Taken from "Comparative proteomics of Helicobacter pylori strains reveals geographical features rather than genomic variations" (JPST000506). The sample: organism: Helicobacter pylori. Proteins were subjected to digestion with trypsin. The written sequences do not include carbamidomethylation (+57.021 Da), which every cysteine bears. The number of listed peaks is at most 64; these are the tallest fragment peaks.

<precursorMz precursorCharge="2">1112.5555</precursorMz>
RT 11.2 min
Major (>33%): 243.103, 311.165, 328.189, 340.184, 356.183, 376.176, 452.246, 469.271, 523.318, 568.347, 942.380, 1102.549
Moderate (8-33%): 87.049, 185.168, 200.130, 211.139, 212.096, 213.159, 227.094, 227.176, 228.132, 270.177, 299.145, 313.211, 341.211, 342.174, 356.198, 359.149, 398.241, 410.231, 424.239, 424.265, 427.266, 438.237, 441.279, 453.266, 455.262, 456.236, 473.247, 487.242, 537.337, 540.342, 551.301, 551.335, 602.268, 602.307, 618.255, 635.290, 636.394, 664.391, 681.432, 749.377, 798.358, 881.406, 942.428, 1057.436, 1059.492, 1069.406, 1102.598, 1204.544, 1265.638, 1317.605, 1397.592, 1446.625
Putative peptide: GANLIVLPELFDSGYCVNDK
Conf.: probable
Alternatives: none
Modified residues: only the fixed ones
Mass error: +3.7 ppm
Bond coverage: 9 of 19
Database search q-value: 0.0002
Precursor neutral mass: 2223.096 Da
Residues whose order the peaks leave open: G1-L4, E9-F11, D12-G14, C16-V17, N18-K20
Fragment annotation: 568.347 b6+ | 469.271 b5+ | 452.246 b5-NH3+ | 376.176 y3+ | 635.290 y5+ | 1057.436 y9+ | 798.358 y6+ | 359.149 y3-NH3+ | 664.391 b7-NH3+ | 681.432 b7+ | 356.198 b4+ | 618.255 y5-NH3+ | 1446.625 y12+